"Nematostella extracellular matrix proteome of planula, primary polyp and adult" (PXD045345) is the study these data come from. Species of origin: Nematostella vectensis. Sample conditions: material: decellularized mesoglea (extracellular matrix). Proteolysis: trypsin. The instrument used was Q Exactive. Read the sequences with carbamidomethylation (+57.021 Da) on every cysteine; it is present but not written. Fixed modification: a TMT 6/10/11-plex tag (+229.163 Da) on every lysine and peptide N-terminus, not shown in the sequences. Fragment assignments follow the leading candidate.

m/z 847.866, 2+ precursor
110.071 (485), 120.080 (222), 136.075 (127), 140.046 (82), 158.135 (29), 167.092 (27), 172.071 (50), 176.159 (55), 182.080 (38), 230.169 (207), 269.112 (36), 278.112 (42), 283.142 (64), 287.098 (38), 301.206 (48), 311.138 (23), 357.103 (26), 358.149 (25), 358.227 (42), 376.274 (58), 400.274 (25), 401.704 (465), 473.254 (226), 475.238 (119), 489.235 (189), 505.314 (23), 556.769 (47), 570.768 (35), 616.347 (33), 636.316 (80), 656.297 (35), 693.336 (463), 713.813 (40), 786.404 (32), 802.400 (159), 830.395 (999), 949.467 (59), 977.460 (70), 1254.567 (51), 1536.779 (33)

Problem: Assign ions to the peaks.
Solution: 182.080 y1 +Y | 269.112 y2 +S | 358.227 b1 +Q | 473.254 b2 +D | 636.316 b3 +Y | 693.336 b4 +G | 830.395 b5 +H | 977.460 b6 +F | 489.235 b6++ | 570.768 b7++ +Y | 1254.567 b8 +N | 656.297 b9++ +G | 713.813 b10++ +D | 802.400 a5 | 949.467 a6 | 172.071 int(NG) | 278.112 int(YN) | 283.142 int(FY-CO) | 287.098 int(NGD) | 311.138 int(FY) | 358.149 int(YGH) | 110.071 imm(H) | 120.080 imm(F) | 136.075 imm(Y) | 230.169 whole tag

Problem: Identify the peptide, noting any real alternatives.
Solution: QDYGHFYNGDSY (prob. 99%)

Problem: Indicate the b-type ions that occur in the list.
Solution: b1, b2, b3, b4, b5, b6, b7, b8, b9 and b10.

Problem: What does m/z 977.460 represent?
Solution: It is b6 at m/z 977.460: the first 6 residues (QDYGHF), charge 1+.

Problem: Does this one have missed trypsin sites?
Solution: No, none.

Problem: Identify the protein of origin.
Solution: Gelsolin-like domain-containing protein (NEMVEDRAFT_v1g98719, A7RZ87), residues 64 to 75.